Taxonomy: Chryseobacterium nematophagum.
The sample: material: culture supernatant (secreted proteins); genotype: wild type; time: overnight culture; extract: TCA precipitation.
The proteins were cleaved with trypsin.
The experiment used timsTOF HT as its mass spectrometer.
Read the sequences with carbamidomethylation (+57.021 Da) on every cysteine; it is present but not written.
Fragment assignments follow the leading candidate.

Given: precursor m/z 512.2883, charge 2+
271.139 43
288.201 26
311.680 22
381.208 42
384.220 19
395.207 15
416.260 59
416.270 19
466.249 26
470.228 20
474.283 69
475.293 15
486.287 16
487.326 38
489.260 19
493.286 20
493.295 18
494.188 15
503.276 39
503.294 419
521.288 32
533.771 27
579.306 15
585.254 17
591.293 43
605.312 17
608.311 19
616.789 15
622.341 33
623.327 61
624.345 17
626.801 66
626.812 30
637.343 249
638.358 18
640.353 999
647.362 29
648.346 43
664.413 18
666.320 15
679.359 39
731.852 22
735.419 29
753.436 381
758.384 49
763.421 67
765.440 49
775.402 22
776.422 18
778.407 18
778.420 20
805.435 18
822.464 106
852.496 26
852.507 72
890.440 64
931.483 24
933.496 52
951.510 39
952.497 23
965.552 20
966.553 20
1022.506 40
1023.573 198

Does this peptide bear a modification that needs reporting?
No.

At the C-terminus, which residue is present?
Arginine, R.

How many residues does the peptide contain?
It contains 10 residues.

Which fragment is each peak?
ion	m/z
y4	416.260
y5 +S	503.294
y6 +H	640.353
y7 +I	753.436
y8 +V	852.507
y9 +N	966.553
b3 +GNV	271.139
b4 +I	384.220
b5 +H	521.288
b6 +S	608.311
b7 +A	679.359
b8 +V	778.420
y6-H2O	622.341
y6-NH3	623.327
y6-H2O++	311.680
y7-H2O	735.419
b6-NH3	591.293
b8-NH3++	381.208
a5	493.286
prec-H2O++	503.276
prec	1023.573
internal HSAV	395.207

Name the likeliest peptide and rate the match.
GNVIHSAVAR (confidence 99%)

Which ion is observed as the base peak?
The peak at m/z 640.353 is y6: the last 6 residues (HSAVAR), charge 1+.

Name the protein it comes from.
T9SS C-terminal target domain-containing protein (D1631_15700, A0A3M7TNN5), residues 690 to 699 (other genes whose proteins hold it: 1).